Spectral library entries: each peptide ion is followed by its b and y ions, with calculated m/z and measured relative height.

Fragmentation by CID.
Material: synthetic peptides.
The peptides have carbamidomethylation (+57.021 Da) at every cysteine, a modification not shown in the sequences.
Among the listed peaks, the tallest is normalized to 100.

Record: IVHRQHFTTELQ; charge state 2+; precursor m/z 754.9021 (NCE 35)
1) 213.160 : 1 b(2)
2) 260.160 : 3 y(2)
3) 350.219 : 2 b(3)
4) 386.222 : 1 b(6) 2+
5) 389.203 : 1 y(3)
6) 438.217 : 1 y(7) 2+
7) 459.756 : 4 b(7) 2+
8) 490.251 : 2 y(4)
9) 502.246 : 1 y(8) 2+
10) 506.320 : 4 b(4)
11) 510.280 : 4 b(8) 2+
12) 560.804 : 4 b(9) 2+
13) 580.296 : 1 y(9) 2+
14) 591.298 : 5 y(5)
15) 625.325 : 100 b(10) 2+
16) 634.378 : 7 b(5)
17) 648.826 : 24 y(10) 2+
18) 681.867 : 60 b(11) 2+
19) 698.360 : 4 y(11) 2+
20) 738.367 : 5 y(6)
21) 771.437 : 19 b(6)
22) 875.426 : 6 y(7)
23) 918.506 : 21 b(7)
24) 1003.484 : 2 y(8)
25) 1019.553 : 4 b(8)
26) 1120.601 : 2 b(9)
27) 1159.585 : 3 y(9)
28) 1249.644 : 5 b(10)
29) 1296.644 : 1 y(10)
30) 1362.728 : 3 b(11)
31) 1395.713 : 1 y(11)

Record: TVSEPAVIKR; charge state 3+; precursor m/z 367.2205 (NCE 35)
1) 175.119 : 1 y(1)
2) 201.123 : 20 b(2)
3) 288.155 : 1 b(3)
4) 293.705 : 1 y(5) 2+
5) 303.214 : 1 y(2)
6) 342.232 : 5 y(6) 2+
7) 406.753 : 1 y(7) 2+
8) 416.298 : 1 y(3)
9) 417.198 : 2 b(4)
10) 450.269 : 100 y(8) 2+
11) 499.803 : 2 y(9) 2+
12) 514.251 : 1 b(5)
13) 515.366 : 1 y(4)
14) 585.288 : 1 b(6)
15) 586.404 : 1 y(5)
16) 683.456 : 1 y(6)
17) 684.356 : 1 b(7)
18) 812.499 : 1 y(7)
19) 899.531 : 1 y(8)

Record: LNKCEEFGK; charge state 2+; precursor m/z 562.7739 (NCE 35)
1) 204.134 : 8 y(2)
2) 228.134 : 12 b(2)
3) 305.148 : 1 y(5) 2+
4) 323.155 : 1 b(5) 2+
5) 351.203 : 40 y(3)
6) 356.229 : 4 b(3)
7) 385.163 : 1 y(6) 2+
8) 387.676 : 1 b(6) 2+
9) 449.210 : 73 y(7) 2+
10) 461.210 : 1 b(7) 2+
11) 480.245 : 26 y(4)
12) 489.721 : 10 b(8) 2+
13) 506.232 : 80 y(8) 2+
14) 516.260 : 10 b(4)
15) 609.288 : 17 y(5)
16) 645.302 : 11 b(5)
17) 769.319 : 100 y(6)
18) 774.345 : 25 b(6)
19) 897.413 : 57 y(7)
20) 921.413 : 13 b(7)
21) 978.435 : 8 b(8)
22) 1011.456 : 4 y(8)

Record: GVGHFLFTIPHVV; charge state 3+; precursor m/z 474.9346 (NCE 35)
1) 157.097 : 1 b(2)
2) 176.092 : 1 b(4) 2+
3) 214.119 : 1 b(3)
4) 217.155 : 1 y(2)
5) 226.137 : 2 y(4) 2+
6) 282.679 : 3 y(5) 2+
7) 306.169 : 2 b(6) 2+
8) 333.203 : 5 y(6) 2+
9) 351.178 : 1 b(4)
10) 354.214 : 1 y(3)
11) 379.703 : 17 b(7) 2+
12) 406.737 : 7 y(7) 2+
13) 430.227 : 18 b(8) 2+
14) 451.266 : 100 y(4)
15) 463.279 : 3 y(8) 2+
16) 486.769 : 27 b(9) 2+
17) 498.246 : 1 b(5)
18) 535.295 : 1 b(10) 2+
19) 536.813 : 1 y(9) 2+
20) 564.350 : 9 y(5)
21) 603.825 : 2 b(11) 2+
22) 605.343 : 1 y(10) 2+
23) 611.330 : 5 b(6)
24) 633.853 : 11 y(11) 2+
25) 653.359 : 5 b(12) 2+
26) 665.398 : 16 y(6)
27) 683.388 : 1 y(12) 2+
28) 758.398 : 7 b(7)
29) 812.466 : 1 y(7)
30) 859.446 : 9 b(8)
31) 972.530 : 1 b(9)
32) 1072.619 : 1 y(9)

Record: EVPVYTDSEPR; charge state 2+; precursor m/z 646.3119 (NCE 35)
1) 229.118 : 1 b(2)
2) 272.172 : 5 y(2)
3) 302.140 : 1 y(5) 2+
4) 326.171 : 1 b(3)
5) 352.664 : 1 y(6) 2+
6) 401.214 : 2 y(3)
7) 425.239 : 1 b(4)
8) 434.196 : 1 y(7) 2+
9) 488.246 : 1 y(4)
10) 532.256 : 100 y(9) 2+
11) 581.791 : 1 y(10) 2+
12) 588.303 : 2 b(5)
13) 603.273 : 4 y(5)
14) 689.350 : 1 b(6)
15) 704.321 : 7 y(6)
16) 804.377 : 1 b(7)
17) 867.384 : 8 y(7)
18) 891.409 : 1 b(8)
19) 966.453 : 1 y(8)
20) 1020.452 : 2 b(9)
21) 1063.505 : 10 y(9)
22) 1117.505 : 1 b(10)
23) 1162.574 : 1 y(10)

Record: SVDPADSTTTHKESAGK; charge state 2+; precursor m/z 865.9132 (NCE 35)
1) 275.171 : 1 y(3)
2) 362.203 : 3 y(4)
3) 399.187 : 3 b(4)
4) 470.225 : 1 b(5)
5) 491.246 : 2 y(5)
6) 556.746 : 1 b(11) 2+
7) 573.791 : 1 y(11) 2+
8) 585.251 : 3 b(6)
9) 619.341 : 4 y(6)
10) 631.305 : 3 y(12) 2+
11) 666.823 : 1 y(13) 2+
12) 672.284 : 1 b(7)
13) 715.350 : 100 y(14) 2+
14) 728.831 : 1 b(14) 2+
15) 756.400 : 4 y(7)
16) 764.350 : 3 b(15) 2+
17) 772.863 : 10 y(15) 2+
18) 773.331 : 7 b(8)
19) 792.860 : 2 b(16) 2+
20) 822.397 : 1 y(16) 2+
21) 857.448 : 18 y(8)
22) 874.379 : 1 b(9)
23) 958.495 : 3 y(9)
24) 975.427 : 1 b(10)
25) 1059.543 : 4 y(10)
26) 1112.485 : 2 b(11)
27) 1146.575 : 14 y(11)
28) 1240.580 : 2 b(12)
29) 1261.602 : 3 y(12)
30) 1332.639 : 1 y(13)
31) 1369.623 : 1 b(13)
32) 1544.719 : 1 y(15)
33) 1584.714 : 1 b(16)

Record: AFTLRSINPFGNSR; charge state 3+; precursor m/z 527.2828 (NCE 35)
1) 175.119 : 7 y(1)
2) 217.111 : 7 y(4) 2+
3) 219.113 : 9 b(2)
4) 262.151 : 3 y(2)
5) 290.646 : 1 y(5) 2+
6) 295.176 : 2 b(5) 2+
7) 320.160 : 3 b(3)
8) 339.172 : 78 y(6) 2+
9) 376.194 : 6 y(3)
10) 395.235 : 6 b(7) 2+
11) 396.193 : 23 y(7) 2+
12) 433.215 : 34 y(4)
13) 433.245 : 34 b(4)
14) 452.256 : 30 b(8) 2+
15) 496.251 : 14 y(9) 2+
16) 500.782 : 13 b(9) 2+
17) 574.302 : 20 y(10) 2+
18) 574.317 : 20 b(10) 2+
19) 580.284 : 11 y(5)
20) 589.346 : 4 b(5)
21) 602.827 : 3 b(11) 2+
22) 630.844 : 24 y(11) 2+
23) 676.378 : 5 b(6)
24) 677.337 : 46 y(6)
25) 681.368 : 100 y(12) 2+
26) 703.365 : 2 b(13) 2+
27) 754.902 : 3 y(13) 2+
28) 789.462 : 9 b(7)
29) 791.379 : 14 y(7)
30) 903.505 : 14 b(8)
31) 904.464 : 8 y(8)
32) 1000.557 : 1 b(9)

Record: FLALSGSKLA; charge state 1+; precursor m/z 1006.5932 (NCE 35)
1) 331.234 : 1 y(3)
2) 332.197 : 2 b(3)
3) 418.266 : 1 y(4)
4) 445.281 : 2 b(4)
5) 475.287 : 3 y(5)
6) 532.313 : 2 b(5)
7) 562.320 : 7 y(6)
8) 589.334 : 3 b(6)
9) 675.404 : 6 y(7)
10) 676.366 : 10 b(7)
11) 746.441 : 7 y(8)
12) 804.461 : 26 b(8)
13) 859.525 : 1 y(9)
14) 917.545 : 100 b(9)

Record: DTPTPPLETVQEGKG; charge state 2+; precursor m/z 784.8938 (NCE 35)
1) 261.156 : 1 y(3)
2) 314.135 : 1 b(3)
3) 390.198 : 2 y(4)
4) 415.182 : 7 b(4)
5) 424.211 : 1 y(8) 2+
6) 512.235 : 1 b(5)
7) 518.257 : 3 y(5)
8) 577.806 : 29 y(11) 2+
9) 609.288 : 1 b(6)
10) 617.325 : 1 y(6)
11) 628.330 : 1 y(12) 2+
12) 676.856 : 100 y(13) 2+
13) 718.373 : 3 y(7)
14) 722.372 : 2 b(7)
15) 727.380 : 3 y(14) 2+
16) 747.378 : 2 b(14) 2+
17) 847.416 : 2 y(8)
18) 851.415 : 2 b(8)
19) 952.462 : 1 b(9)
20) 960.500 : 1 y(9)
21) 1051.531 : 2 b(10)
22) 1057.552 : 2 y(10)
23) 1154.605 : 33 y(11)
24) 1179.589 : 2 b(11)
25) 1255.653 : 1 y(12)
26) 1308.632 : 2 b(12)
27) 1352.706 : 1 y(13)
28) 1365.653 : 1 b(13)

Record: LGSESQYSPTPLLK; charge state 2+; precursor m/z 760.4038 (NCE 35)
1) 258.145 : 1 b(3)
2) 260.197 : 5 y(2)
3) 373.281 : 1 y(3)
4) 378.237 : 1 y(7) 2+
5) 387.187 : 5 b(4)
6) 459.768 : 1 y(8) 2+
7) 470.334 : 62 y(4)
8) 474.219 : 5 b(5)
9) 567.314 : 10 y(10) 2+
10) 571.381 : 10 y(5)
11) 602.278 : 17 b(6)
12) 631.835 : 1 y(11) 2+
13) 668.434 : 79 y(6)
14) 675.351 : 7 y(12) 2+
15) 703.862 : 5 y(13) 2+
16) 755.466 : 14 y(7)
17) 765.341 : 1 b(7)
18) 852.373 : 18 b(8)
19) 918.529 : 100 y(8)
20) 949.426 : 2 b(9)
21) 1046.588 : 24 y(9)
22) 1050.474 : 20 b(10)
23) 1133.620 : 36 y(10)
24) 1260.611 : 9 b(12)
25) 1262.663 : 4 y(11)
26) 1349.695 : 3 y(12)
27) 1373.695 : 19 b(13)
28) 1406.716 : 1 y(13)

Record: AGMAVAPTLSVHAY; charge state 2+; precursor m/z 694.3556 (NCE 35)
1) 253.118 : 1 y(2)
2) 260.106 : 3 b(3)
3) 331.143 : 11 b(4)
4) 390.177 : 4 y(3)
5) 430.212 : 22 b(5)
6) 444.235 : 1 y(8) 2+
7) 479.753 : 1 y(9) 2+
8) 489.246 : 2 y(4)
9) 501.249 : 41 b(6)
10) 529.287 : 1 y(10) 2+
11) 564.806 : 2 y(11) 2+
12) 568.300 : 2 b(12) 2+
13) 576.278 : 11 y(5)
14) 598.302 : 1 b(7)
15) 603.819 : 4 b(13) 2+
16) 630.326 : 4 y(12) 2+
17) 658.837 : 1 y(13) 2+
18) 689.362 : 1 y(6)
19) 699.349 : 1 b(8)
20) 790.409 : 2 y(7)
21) 812.433 : 9 b(9)
22) 887.462 : 100 y(8)
23) 899.466 : 2 b(10)
24) 958.499 : 78 y(9)
25) 998.534 : 3 b(11)
26) 1057.568 : 19 y(10)
27) 1128.605 : 4 y(11)
28) 1135.593 : 1 b(12)
29) 1206.630 : 1 b(13)
30) 1259.645 : 1 y(12)